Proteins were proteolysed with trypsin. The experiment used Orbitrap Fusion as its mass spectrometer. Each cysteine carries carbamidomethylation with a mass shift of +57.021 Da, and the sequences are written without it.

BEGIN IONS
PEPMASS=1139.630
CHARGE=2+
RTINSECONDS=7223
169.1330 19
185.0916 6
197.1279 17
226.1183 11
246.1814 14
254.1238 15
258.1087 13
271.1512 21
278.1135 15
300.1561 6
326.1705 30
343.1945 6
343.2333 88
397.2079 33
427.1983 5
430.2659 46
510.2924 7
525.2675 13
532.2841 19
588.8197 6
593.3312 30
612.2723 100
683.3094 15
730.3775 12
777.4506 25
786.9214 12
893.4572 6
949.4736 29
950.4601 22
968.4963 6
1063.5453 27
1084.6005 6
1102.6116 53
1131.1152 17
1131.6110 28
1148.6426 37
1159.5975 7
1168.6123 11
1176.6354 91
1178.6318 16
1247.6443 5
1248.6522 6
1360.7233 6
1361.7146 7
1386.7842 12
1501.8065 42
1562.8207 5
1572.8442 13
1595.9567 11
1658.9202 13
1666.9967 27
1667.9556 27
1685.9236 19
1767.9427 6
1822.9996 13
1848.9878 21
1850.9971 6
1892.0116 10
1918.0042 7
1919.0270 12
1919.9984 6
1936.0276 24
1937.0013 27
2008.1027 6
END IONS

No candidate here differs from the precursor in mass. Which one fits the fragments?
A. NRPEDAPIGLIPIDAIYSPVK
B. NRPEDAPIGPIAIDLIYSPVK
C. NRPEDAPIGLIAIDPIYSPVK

A

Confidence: secure, 99%
What each peak is: 169.1330 PV-CO internal; 185.0916 SP internal; 197.1279 PV internal; 246.1814 y2; 254.1238 b2-NH3; 271.1512 b2; 300.1561 IDA internal; 326.1705 PID internal; 343.2333 y3; 397.2079 DAPI internal; 430.2659 y4; 510.2924 PIDAI internal; 532.2841 b10^2; 588.8197 b11^2; 593.3312 y5; 612.2723 b5; 683.3094 b6; 777.4506 y7; 786.9214 b15^2; 893.4572 b8; 950.4601 b9; 968.4963 b18^2; 1063.5453 b10; 1084.6005 y10-H2O; 1102.6116 y10; 1131.1152 p-NH3^2; 1131.6110 p-NH3^2 iso1; 1148.6426 a11; 1159.5975 b11-NH3; 1176.6354 b11; 1386.7842 b13; 1501.8065 b14; 1572.8442 b15; 1595.9567 y15; 1666.9967 y16; 1685.9236 b16; 1848.9878 b17; 1918.0042 b18-H2O; 1936.0276 b18; 2008.1027 y19